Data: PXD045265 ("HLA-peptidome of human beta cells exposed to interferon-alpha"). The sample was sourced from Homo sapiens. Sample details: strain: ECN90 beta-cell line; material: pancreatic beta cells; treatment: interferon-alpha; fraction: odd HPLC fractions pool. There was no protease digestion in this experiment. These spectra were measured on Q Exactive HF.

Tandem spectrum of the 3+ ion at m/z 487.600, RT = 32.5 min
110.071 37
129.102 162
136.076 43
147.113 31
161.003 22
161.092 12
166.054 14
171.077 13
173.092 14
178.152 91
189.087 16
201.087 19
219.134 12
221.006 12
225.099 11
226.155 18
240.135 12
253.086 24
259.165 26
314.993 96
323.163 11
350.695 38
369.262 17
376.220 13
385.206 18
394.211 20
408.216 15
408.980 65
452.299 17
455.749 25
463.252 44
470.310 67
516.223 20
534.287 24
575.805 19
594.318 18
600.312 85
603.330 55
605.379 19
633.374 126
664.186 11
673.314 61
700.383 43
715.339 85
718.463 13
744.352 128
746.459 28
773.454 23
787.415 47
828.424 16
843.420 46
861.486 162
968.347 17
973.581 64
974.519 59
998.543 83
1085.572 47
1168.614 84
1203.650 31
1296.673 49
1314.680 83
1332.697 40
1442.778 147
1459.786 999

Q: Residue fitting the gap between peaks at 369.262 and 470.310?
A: Here the gap is 101.048, a match for threonine (T) with its residue mass of 101.048.

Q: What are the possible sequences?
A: RVITYLDHSTQK, 0.99

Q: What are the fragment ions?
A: H immonium (110.07), y1-H2O (129.10), Y immonium (136.08), y1 (147.11), b3 (369.26), y3 (376.22), b4-H2O (452.30), y4 (463.25), b4 (470.31), b9-H2O++ (534.29), y5 (600.31), a5 (605.38), b5 (633.37), y6 (715.34), a6 (718.46), b6 (746.46), y7 (828.42), b7 (861.49), b8 (998.54), b9 (1085.57), b10-H2O (1168.61), b11-H2O (1296.67), b11 (1314.68)